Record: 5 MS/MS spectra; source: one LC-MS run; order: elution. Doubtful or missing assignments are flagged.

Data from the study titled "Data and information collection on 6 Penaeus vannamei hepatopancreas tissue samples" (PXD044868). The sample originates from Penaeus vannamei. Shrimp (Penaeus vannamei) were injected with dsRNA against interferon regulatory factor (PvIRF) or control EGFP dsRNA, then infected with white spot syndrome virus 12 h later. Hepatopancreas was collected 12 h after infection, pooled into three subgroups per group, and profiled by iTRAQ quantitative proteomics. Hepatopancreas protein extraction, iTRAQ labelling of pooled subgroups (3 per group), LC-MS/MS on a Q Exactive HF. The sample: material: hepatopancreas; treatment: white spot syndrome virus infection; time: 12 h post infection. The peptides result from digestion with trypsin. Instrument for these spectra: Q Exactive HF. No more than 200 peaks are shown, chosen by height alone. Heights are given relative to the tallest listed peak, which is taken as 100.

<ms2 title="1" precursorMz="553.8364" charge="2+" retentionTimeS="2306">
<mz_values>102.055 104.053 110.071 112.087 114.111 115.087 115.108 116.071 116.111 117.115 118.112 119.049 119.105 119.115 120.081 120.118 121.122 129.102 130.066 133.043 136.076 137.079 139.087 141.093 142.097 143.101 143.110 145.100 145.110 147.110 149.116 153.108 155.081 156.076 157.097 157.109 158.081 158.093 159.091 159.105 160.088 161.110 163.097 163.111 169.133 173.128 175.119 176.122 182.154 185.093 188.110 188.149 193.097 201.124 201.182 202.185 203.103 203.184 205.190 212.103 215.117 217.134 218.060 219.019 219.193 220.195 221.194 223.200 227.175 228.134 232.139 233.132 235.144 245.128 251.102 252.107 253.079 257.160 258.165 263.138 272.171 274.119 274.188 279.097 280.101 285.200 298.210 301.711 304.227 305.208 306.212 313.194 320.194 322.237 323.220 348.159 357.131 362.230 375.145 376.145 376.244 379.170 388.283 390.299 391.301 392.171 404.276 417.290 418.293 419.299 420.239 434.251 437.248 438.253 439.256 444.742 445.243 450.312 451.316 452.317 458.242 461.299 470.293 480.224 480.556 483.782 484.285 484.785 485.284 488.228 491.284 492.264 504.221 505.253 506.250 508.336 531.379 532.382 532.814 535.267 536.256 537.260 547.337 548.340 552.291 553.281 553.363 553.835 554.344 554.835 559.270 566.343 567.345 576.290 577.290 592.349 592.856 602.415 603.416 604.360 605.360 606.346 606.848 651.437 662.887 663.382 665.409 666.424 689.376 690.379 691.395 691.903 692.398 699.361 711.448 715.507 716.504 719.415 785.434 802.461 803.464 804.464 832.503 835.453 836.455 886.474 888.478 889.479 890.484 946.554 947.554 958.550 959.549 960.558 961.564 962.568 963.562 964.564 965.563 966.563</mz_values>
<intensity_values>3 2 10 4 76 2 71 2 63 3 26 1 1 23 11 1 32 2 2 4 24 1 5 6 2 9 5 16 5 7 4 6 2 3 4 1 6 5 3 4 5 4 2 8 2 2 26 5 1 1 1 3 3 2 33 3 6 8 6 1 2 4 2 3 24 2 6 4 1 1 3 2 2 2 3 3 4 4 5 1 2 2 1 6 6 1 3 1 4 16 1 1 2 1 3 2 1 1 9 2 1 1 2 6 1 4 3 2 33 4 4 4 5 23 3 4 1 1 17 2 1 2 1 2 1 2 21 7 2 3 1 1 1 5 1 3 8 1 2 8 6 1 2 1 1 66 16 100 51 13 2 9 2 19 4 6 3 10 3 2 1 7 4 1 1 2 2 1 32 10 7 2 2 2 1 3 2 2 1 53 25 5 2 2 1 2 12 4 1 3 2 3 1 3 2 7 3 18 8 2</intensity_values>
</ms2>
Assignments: 175.12: y1, 232.14: y2, 392.17: y3, 505.25: y4, 576.29: y5, 689.38: y6, 418.29: b1, 531.38: b2, 602.42: b3, 715.51: b4, 157.11: y1-H2O, 158.09: y1-NH3, 215.12: y2-NH3, 375.15: y3-NH3, 488.23: y4-NH3, 559.27: y5-NH3, 390.30: a1, 553.84: precursor^2+, 298.21: internal IAI, 458.24: internal IAIC[Carbamidomethyl], 112.09: imm. R-NH3, 133.04: imm. C(cam), 114.11: reporter, 115.11: reporter, 116.11: reporter, 117.12: reporter, 118.11: reporter, 119.11: reporter, 119.12: reporter, 120.12: reporter, 121.12: reporter, 176.12: y1 isotope, 376.15: y3-NH3 isotope, 391.30: a1 isotope, 419.30: b1 isotope, 532.38: b2 isotope, 577.29: y5 isotope, 603.42: b3 isotope, 690.38: y6 isotope, 716.50: b4 isotope
Sequence: [iTRAQ8plex]-LIAIC[Carbamidomethyl]GR
Certainty: very likely, 90%
Modified residues: an iTRAQ 8-plex tag on the N-terminus and carbamidomethylation on C5
Precursor mass error: -0.2 ppm
Cleavages seen: 6 of 6
Neutral mass: 1105.658 Da

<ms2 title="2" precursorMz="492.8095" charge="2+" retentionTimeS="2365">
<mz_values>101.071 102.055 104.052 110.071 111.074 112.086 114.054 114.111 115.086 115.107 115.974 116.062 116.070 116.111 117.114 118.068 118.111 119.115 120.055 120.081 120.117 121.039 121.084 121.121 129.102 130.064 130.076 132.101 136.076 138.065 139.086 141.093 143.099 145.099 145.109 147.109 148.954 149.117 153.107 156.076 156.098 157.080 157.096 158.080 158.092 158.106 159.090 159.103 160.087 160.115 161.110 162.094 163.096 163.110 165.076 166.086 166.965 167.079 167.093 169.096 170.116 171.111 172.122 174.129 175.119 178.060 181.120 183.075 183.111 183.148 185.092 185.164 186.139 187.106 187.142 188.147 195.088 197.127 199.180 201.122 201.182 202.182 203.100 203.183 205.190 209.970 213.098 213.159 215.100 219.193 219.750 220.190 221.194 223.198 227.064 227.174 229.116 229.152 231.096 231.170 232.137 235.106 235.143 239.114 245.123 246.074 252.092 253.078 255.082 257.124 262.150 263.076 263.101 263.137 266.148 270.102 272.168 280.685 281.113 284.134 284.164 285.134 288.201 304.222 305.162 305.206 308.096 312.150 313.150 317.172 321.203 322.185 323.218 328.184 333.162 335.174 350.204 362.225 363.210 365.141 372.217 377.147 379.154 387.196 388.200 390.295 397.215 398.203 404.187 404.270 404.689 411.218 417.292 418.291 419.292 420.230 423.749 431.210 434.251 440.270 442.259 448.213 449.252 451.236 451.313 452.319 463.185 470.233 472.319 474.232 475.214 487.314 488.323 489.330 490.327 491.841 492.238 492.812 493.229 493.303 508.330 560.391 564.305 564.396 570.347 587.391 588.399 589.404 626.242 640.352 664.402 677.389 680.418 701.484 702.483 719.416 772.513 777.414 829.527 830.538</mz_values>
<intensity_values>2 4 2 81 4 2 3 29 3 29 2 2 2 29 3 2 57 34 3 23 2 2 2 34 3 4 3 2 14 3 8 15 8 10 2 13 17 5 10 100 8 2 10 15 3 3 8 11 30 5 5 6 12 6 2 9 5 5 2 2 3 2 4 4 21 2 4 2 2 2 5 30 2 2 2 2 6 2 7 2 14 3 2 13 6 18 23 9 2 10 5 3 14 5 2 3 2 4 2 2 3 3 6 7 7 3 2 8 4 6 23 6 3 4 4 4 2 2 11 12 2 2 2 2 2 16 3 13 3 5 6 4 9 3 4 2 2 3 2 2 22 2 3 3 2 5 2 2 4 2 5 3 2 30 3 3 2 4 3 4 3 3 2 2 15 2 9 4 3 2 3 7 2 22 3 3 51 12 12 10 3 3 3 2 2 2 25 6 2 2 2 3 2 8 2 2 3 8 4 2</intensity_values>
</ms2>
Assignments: 156.08: y1, 213.10: y2, 284.13: y3, 397.22: y4, 284.16: y6^2+, 418.29: b1, 489.33: b2, 588.40: b3, 701.48: b4, 772.51: b5, 829.53: b6, 138.07: y1-H2O, 195.09: y2-H2O, 390.30: a1, 492.81: precursor^2+, 110.07: imm. H, 114.11: reporter, 115.11: reporter, 116.11: reporter, 117.11: reporter, 118.11: reporter, 119.12: reporter, 120.12: reporter, 121.12: reporter, 111.07: imm. H isotope, 157.08: y1 isotope, 419.29: b1 isotope, 589.40: b3 isotope, 702.48: b4 isotope
Sequence: [iTRAQ8plex]-LAVIAGH
Certainty: toss-up, 60%
Not ruled out: [iTRAQ8plex]-IAVLAGH [long shot, 5%]; something else [long shot, 35%]
Neutral mass: 983.604 Da

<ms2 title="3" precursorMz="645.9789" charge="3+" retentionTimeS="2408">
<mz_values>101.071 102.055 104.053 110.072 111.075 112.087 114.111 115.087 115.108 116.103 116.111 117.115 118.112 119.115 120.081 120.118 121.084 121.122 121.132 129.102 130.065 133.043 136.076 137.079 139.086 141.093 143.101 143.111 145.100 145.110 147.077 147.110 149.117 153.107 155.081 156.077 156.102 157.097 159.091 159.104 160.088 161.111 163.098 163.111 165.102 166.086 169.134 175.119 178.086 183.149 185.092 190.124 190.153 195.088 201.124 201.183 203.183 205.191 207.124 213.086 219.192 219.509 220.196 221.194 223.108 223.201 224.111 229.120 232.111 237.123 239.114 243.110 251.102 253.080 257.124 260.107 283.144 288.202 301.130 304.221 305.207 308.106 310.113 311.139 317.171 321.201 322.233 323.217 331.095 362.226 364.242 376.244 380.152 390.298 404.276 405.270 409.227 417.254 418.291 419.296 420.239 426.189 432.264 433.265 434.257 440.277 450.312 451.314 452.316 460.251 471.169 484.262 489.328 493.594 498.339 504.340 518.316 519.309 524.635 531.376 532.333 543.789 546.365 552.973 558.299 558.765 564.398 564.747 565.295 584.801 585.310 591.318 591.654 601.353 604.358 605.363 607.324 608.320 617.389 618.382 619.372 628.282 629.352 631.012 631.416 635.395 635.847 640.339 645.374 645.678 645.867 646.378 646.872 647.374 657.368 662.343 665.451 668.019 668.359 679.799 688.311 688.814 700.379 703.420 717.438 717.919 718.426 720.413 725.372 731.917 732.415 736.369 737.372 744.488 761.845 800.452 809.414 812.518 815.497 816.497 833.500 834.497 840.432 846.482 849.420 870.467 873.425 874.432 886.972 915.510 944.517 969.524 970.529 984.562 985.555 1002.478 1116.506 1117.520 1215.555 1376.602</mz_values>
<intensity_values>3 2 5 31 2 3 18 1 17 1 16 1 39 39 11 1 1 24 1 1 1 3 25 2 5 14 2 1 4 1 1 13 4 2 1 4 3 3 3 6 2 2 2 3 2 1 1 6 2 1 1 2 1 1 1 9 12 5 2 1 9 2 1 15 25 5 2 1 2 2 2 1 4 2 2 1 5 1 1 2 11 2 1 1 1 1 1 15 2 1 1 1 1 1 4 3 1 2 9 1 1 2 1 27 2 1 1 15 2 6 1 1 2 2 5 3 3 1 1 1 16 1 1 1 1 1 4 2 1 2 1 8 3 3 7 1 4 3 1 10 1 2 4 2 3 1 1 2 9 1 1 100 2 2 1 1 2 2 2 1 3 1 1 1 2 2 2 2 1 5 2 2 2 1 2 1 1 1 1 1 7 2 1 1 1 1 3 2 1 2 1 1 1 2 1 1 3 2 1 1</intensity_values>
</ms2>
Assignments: none made
Sequence: no reliable match
Neutral mass: 1934.915 Da

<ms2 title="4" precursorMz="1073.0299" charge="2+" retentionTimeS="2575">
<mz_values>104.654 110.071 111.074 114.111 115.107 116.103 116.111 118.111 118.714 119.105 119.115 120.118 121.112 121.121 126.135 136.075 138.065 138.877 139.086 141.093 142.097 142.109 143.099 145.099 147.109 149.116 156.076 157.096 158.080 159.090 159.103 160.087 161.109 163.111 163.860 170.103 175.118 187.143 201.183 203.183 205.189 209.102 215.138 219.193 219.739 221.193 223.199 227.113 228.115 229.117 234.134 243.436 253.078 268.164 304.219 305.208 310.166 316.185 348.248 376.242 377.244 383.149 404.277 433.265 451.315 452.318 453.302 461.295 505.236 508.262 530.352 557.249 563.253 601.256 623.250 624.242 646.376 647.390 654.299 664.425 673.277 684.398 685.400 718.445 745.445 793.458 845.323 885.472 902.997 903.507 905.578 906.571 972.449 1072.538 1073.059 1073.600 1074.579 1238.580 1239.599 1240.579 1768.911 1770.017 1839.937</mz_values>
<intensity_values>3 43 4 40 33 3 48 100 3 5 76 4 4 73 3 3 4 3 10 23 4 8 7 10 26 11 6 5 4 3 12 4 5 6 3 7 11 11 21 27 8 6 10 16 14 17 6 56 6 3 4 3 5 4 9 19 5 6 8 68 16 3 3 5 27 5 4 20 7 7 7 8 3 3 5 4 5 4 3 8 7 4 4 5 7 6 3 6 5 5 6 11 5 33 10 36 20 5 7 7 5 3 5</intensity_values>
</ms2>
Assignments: none made
Sequence: none found
Neutral mass: 2144.045 Da

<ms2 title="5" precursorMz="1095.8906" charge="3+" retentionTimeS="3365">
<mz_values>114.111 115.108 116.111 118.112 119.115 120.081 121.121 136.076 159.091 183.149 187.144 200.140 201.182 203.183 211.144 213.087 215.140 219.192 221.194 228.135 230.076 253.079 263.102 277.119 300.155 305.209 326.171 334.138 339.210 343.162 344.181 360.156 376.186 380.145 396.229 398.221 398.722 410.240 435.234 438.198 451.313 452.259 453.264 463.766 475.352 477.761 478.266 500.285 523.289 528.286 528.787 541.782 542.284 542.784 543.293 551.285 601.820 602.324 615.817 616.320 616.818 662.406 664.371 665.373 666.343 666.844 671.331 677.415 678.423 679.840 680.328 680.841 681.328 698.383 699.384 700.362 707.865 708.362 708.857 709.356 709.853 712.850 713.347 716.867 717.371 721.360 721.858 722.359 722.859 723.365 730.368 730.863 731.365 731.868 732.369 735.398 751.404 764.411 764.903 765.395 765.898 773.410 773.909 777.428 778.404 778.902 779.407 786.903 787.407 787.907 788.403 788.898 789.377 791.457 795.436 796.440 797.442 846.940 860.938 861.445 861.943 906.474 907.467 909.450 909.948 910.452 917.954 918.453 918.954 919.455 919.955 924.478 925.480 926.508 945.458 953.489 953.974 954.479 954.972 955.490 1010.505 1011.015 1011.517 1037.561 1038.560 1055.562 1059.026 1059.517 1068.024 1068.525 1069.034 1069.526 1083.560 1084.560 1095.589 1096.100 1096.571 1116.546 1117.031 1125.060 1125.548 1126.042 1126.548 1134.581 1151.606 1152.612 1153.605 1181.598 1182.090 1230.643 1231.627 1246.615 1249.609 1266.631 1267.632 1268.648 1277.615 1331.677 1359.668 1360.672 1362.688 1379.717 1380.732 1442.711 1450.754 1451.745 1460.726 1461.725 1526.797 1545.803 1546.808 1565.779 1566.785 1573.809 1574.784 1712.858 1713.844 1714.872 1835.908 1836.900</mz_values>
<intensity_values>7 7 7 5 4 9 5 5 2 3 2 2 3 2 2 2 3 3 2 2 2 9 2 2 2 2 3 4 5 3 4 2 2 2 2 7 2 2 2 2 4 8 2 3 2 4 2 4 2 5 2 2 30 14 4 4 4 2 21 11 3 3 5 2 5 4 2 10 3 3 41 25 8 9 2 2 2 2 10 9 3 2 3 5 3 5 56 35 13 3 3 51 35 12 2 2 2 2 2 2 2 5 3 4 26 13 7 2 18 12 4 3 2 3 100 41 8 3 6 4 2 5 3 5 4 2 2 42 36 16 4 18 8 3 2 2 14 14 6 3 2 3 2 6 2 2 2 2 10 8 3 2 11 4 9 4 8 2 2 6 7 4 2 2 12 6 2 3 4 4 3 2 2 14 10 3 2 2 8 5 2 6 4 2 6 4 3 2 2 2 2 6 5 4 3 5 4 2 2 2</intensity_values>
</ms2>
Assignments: none made
Sequence: not identified
Neutral mass: 3284.650 Da